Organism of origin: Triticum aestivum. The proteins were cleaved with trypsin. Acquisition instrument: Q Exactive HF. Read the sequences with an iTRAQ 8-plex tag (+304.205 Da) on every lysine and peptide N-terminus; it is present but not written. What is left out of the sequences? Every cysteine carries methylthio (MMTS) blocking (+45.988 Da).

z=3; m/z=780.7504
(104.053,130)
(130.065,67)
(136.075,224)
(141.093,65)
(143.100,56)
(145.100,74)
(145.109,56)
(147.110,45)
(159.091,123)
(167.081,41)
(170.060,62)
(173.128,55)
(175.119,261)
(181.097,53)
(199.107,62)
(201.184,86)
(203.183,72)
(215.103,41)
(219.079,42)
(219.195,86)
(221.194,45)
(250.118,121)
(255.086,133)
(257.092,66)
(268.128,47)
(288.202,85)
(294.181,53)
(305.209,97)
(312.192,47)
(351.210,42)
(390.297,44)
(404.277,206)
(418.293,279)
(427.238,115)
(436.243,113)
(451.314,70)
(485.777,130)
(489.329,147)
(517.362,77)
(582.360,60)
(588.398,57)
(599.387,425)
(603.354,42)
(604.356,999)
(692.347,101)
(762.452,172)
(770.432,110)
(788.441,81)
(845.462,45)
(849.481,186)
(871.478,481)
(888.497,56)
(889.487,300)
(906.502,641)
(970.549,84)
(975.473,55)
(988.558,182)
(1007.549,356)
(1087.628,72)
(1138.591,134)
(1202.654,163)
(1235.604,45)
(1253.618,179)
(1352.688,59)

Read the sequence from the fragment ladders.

Since the precursor at m/z 780.7504 has charge 3+, its neutral mass is 2339.229 Da.

y ladder as read from the C-terminus, with water plus a proton (19.018) as the base:
y1 175.119: +156.101 = R
y2 288.202: +113.083 = L/I
y? 599.387: +311.185 = a gap of unknown composition
y? 762.452: +163.065 = Y
y? 849.481: +87.029 = S
y? 906.502: +57.021 = G
y? 1007.549: +101.047 = T
y? 1138.591: +131.042 = M
y? 1253.618: +115.027 = D
y? 1352.688: +99.070 = V
The gap from the last y ion to the whole peptide (MH+) is 987.55, which corresponds to a gap of unknown composition

Reading the b ions from the N-terminus, with a proton (1.007) as the start:
b1 418.293: +417.286 = L/I with the terminal +304.21
b2 489.329: +71.036 = A
b3 604.356: +115.027 = D
b5 788.441: +184.085 = a mass that would fit P + S
b6 889.487: +101.046 = T
b7 988.558: +99.071 = V
b8 1087.628: +99.070 = V
b9 1202.654: +115.026 = D

So far the sequence reads LAD{184.085}TVVDMTGSY{311.185}LR, with masses in place of the unread parts. Leu and Ile weigh the same, so both are written L.

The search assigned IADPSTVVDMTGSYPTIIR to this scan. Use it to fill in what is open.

- PS: calculated 184.085, observed 184.085
- PTI: calculated 311.185, observed 311.185
The whole peptide comes to 2339.235 Da, against 2339.229 measured.

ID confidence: secure
Explained peaks: 104.053 = M immonium; 136.075 = Y immonium; 175.119 = y1+; 181.097 = internal PT-H2O; 199.107 = internal PT; 215.103 = internal VD; 288.202 = y2+; 294.181 = internal PTI-H2O; 305.209 = tag ion; 312.192 = internal PTI; 390.297 = a1+; 418.293 = b1+; 489.329 = b2+; 582.360 = y5-NH3+; 599.387 = y5+; 604.356 = b3+; 762.452 = y6+; 770.432 = b5-H2O+; 788.441 = b5+; 849.481 = y7+; 871.478 = b6-H2O+; 888.497 = y8-H2O+; 889.487 = b6+; 906.502 = y8+; 970.549 = b7-H2O+; 988.558 = b7+; 1007.549 = y9+; 1087.628 = b8+; 1138.591 = y10+; 1202.654 = b9+; 1235.604 = y11-H2O+; 1253.618 = y11+; 1352.688 = y12+